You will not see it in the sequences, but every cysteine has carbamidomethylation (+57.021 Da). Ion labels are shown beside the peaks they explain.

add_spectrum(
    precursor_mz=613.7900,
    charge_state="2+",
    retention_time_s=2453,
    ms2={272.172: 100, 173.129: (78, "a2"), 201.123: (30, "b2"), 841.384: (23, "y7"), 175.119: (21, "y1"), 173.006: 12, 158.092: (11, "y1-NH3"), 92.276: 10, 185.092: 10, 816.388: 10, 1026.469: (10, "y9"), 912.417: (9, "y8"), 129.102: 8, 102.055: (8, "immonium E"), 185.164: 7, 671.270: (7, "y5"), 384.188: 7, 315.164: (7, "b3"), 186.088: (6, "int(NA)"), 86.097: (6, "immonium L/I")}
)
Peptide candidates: {"TVNAGLDDHER": "99%"}
Elemental formula: C49H79N17O20; Backbone bonds with an ion: 5 of 10; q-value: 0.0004

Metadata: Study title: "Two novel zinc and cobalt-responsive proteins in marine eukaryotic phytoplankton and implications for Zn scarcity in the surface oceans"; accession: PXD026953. Sample details: organism: Thalassiosira pseudonana; strain: CCMP1335; material: whole cells; treatment: zinc added (no cobalt); time: log phase; medium: EDTA-buffered trace metal seawater medium. The protease used was trypsin. Instrument of acquisition: Q Exactive.